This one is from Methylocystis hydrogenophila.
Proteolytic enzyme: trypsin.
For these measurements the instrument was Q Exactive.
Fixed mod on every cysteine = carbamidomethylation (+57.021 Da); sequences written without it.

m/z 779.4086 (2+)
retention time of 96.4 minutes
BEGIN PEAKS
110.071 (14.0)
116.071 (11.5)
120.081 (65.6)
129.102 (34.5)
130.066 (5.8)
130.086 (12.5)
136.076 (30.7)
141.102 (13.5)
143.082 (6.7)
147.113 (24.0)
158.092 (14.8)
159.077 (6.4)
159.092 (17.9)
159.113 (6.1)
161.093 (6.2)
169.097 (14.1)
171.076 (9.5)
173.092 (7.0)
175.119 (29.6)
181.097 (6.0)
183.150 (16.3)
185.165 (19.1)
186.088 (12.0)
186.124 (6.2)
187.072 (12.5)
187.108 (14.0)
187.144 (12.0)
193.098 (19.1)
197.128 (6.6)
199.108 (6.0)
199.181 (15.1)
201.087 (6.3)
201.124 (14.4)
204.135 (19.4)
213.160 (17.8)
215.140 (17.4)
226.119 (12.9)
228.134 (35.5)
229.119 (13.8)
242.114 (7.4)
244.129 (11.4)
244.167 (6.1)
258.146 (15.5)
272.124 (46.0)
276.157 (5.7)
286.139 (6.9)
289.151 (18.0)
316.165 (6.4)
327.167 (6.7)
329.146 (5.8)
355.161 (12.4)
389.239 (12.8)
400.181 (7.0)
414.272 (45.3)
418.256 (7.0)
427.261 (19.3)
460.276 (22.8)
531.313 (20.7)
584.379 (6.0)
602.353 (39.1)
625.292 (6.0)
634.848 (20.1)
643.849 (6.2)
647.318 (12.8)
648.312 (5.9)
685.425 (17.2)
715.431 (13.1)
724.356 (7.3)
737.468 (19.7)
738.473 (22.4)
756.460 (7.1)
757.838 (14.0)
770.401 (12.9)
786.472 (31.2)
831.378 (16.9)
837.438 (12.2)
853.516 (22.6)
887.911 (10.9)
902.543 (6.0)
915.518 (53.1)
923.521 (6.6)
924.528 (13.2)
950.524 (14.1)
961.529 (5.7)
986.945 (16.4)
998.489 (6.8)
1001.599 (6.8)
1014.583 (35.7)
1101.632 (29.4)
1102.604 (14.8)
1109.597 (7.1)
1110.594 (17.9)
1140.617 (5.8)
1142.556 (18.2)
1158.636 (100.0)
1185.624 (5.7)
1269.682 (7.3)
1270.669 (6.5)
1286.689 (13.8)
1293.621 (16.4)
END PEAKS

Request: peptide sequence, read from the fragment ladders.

Precursor m/z 779.4086 at 2+ works out to 1556.803 Da neutral mass.

y series, C-terminal end first, starting from the mass of water plus a proton (19.018):
y1 147.113: +128.095 = K
y2 276.157: +129.044 = E
y3 389.239: +113.082 = L/I
y4 460.276: +71.037 = A
y5 531.313: +71.037 = A
y6 602.353: +71.040 = A
y7 715.431: +113.078 = L/I
y8 786.472: +71.041 = A
y9 915.518: +129.046 = E
y10 1014.583: +99.065 = V
y12 1158.636: +144.053 = a gap that could be G + S
y13 1286.689: +128.053 = Q
End of the y ladder to MH+: 271.12 = a gap that could be D + R

b series, read from the N-terminus, starting from a proton (1.007):
b 272.124: +271.117 = a gap that could be D + R
b 400.181: +128.057 = Q

Reading, N- to C-terminus: {271.117}Q{144.053}VEALAAALEK (unresolved stretches are given as masses). L = Leu or Ile.

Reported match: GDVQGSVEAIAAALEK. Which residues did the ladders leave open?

GDV weighs 271.117, for the gap of 271.117.
GS weighs 144.053, for the gap of 144.053.
Its calculated mass is 1556.805 Da, and the precursor gives 1556.803.

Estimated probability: 99%
Fragment assignments:
y12: 1158.636
y9: 915.518
b3: 272.124
y6: 602.353
y10: 1014.583
y1-18: 129.102
y8: 786.472
y1: 147.113
y4: 460.276
y5: 531.313
y13-18^2: 634.848
y2-18: 258.146
y13: 1286.689
y7: 715.431
precursor-18^2: 770.401
y3: 389.239
y1-17: 130.086
a3: 244.129
b4: 400.181
y13^2: 643.849
b7-18: 625.292
y12-18: 1140.617
y2: 276.157